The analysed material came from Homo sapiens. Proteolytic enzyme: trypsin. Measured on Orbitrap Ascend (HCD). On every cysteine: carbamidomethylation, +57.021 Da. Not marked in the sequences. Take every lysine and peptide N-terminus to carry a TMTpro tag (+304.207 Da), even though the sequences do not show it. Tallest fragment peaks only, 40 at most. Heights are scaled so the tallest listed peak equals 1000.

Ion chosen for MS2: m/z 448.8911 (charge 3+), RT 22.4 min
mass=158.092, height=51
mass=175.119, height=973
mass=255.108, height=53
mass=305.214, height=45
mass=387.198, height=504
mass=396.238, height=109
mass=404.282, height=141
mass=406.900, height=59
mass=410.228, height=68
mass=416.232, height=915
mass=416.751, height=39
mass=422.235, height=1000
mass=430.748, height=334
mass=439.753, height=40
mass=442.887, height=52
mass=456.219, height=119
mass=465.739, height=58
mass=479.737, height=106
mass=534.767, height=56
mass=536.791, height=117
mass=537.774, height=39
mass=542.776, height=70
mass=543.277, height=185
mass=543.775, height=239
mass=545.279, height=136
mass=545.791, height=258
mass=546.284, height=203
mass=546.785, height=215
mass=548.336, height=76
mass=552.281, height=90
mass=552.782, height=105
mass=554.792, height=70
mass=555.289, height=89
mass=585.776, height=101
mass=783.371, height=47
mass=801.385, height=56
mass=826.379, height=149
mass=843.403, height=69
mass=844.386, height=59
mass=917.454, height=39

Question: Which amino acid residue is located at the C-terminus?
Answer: That is arginine (R).

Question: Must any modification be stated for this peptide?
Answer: Yes. To report: phosphorylation on S6.

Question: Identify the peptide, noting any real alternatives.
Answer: VSGSRS(+79.97)PDR
Confidence in the match: 0.99

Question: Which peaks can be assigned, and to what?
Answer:
* 175.119 = y1
* 416.232 = precursor-H3PO4^3
* 387.198 = y3
* 430.748 = b6-H3PO4^2
* 404.282 = b1
* 456.219 = y4-H3PO4
* 536.791 = b8-H3PO4^2
* 396.238 = b5^2
* 479.737 = b6^2
* 585.776 = b8^2
* 548.336 = b3
* 843.403 = y8-H3PO4
* 442.887 = precursor-H2O^3
* 158.092 = y1-NH3
* 305.214 = tag ion

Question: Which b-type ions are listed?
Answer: b1, b3, b5, b6 and b8.

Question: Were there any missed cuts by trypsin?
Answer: Cleavage was missed after R5, for a total of 1.

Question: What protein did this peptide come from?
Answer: NF-kappa-B-activating protein (NKAP, Q8N5F7), residues 4 to 12.